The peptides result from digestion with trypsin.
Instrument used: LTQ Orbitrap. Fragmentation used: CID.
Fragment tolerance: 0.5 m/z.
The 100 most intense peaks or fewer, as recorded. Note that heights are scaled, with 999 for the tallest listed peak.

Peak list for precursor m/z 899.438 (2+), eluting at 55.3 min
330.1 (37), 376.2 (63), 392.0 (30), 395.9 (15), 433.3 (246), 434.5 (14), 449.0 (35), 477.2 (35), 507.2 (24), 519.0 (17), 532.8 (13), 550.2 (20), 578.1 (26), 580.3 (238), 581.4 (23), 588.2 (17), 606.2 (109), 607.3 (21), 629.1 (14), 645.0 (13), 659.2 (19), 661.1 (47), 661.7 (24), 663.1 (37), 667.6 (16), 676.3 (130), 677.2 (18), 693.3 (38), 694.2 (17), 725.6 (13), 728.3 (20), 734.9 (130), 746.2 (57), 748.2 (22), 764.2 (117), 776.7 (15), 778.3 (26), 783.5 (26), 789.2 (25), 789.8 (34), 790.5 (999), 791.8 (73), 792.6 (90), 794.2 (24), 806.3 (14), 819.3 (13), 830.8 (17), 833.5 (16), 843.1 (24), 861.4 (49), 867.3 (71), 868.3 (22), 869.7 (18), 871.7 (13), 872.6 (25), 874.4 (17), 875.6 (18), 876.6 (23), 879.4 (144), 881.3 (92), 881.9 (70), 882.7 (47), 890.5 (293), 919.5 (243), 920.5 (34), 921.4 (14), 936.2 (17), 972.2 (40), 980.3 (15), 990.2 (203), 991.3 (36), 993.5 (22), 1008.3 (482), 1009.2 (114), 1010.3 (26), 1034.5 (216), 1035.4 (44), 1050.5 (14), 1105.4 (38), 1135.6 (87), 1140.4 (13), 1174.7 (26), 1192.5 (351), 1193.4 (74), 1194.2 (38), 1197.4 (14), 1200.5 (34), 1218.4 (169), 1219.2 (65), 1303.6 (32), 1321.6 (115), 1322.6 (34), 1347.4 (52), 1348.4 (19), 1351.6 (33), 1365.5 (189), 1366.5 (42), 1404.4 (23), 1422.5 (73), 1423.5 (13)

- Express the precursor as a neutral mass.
  1796.861 Da, the result of (m/z minus 1.00728) times 2.

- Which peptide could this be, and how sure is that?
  {"DVDFEGTDEPIFGK(tmt)": "99%"}

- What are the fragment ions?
  376.2 (y1); 433.3 (y2); 580.3 (y3); 693.3 (y4); 790.5 (y5); 919.5 (y6); 1034.5 (y7); 1135.6 (y8); 1192.5 (y9); 1321.6 (y10); 734.9 (y11^2+); 792.6 (y12^2+); 330.1 (b3); 477.2 (b4); 606.2 (b5); 663.1 (b6); 764.2 (b7); 879.4 (b8); 1008.3 (b9); 1105.4 (b10); 1218.4 (b11); 1365.5 (b12); 1422.5 (b13); 676.3 (y4-NH3); 1303.6 (y10-H2O); 746.2 (b7-H2O); 861.4 (b8-H2O); 990.2 (b9-H2O); 1200.5 (b11-H2O); 1347.4 (b12-H2O); 449.0 (a4); 578.1 (a5); 890.5 (precursor-H2O^2+); 581.4 (y3 iso1); 607.3 (b5 iso1); 677.2 (y4-NH3 iso1); 694.2 (y4 iso1); 920.5 (y6 iso1); 991.3 (b9-H2O iso1); 1009.2 (b9 iso1); 1035.4 (y7 iso1); 1193.4 (y9 iso1); 1322.6 (y10 iso1); 1348.4 (b12-H2O iso1); 1366.5 (b12 iso1); 1423.5 (b13 iso1)

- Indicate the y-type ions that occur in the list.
  y1, y2, y3, y4, y5, y6, y7, y8, y9, y10, y11 and y12.

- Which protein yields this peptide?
  Exosome RNA helicase MTR4 (MTREX, P42285), residues 65 to 78.

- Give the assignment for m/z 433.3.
  m/z 433.3 is identified as y2, representing the last 2 residues (GK), charge 1+.

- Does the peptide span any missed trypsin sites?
  No, none.